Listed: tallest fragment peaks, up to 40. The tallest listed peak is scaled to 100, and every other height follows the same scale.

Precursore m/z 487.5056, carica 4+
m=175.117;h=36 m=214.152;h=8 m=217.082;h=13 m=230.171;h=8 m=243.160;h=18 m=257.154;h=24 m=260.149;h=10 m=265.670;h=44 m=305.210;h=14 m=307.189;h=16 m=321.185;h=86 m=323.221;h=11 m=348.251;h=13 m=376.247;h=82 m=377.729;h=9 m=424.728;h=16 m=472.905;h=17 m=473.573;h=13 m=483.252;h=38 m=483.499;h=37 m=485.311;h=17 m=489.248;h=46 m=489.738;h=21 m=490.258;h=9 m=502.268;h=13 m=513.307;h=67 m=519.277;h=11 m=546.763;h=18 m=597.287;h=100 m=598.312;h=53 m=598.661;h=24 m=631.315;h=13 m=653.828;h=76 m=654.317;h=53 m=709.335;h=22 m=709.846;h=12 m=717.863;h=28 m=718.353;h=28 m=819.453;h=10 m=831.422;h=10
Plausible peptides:
- (tmtpro)-AHQITDESLESTRR - firm
Mods: a TMTpro tag on the N-terminus
Molecular formula: C74[13C]7H136N24[15N]2O29
Theoretical neutral mass: 1946.0142 Da
Error: -10.7 ppm
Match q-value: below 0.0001
Organism: Homo sapiens
Stretches of unproven order: S8-E10, S11-R13
Annotated peaks:
- y1+, 175.117
- TD internal, 217.082
- b2++, 257.154
- y4++, 260.149
- tag ion, 305.210
- b3++, 321.185
- a1+, 348.251
- b1+, 376.247
- b4++, 377.729
- y7++, 424.728
- p-NH3++++, 483.252
- p-NH3++++ 13C, 483.499
- a2+, 485.311
- y8++, 489.248
- y4-NH3+, 502.268
- b2+, 513.307
- y9++, 546.763
- y10++, 597.287
- y5-NH3+, 631.315
- y11++, 653.828
- y12-NH3++, 709.335
- y12++, 717.863
- y7-NH3+, 831.422

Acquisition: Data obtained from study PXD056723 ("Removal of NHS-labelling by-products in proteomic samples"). The study covers Homo sapiens and Bos taurus. Experimental condition: strain: Expi293; material: cell line tryptic peptides; treatment: Tris quench. Protease for the digest: trypsin. Acquired on Orbitrap Ascend with HCD.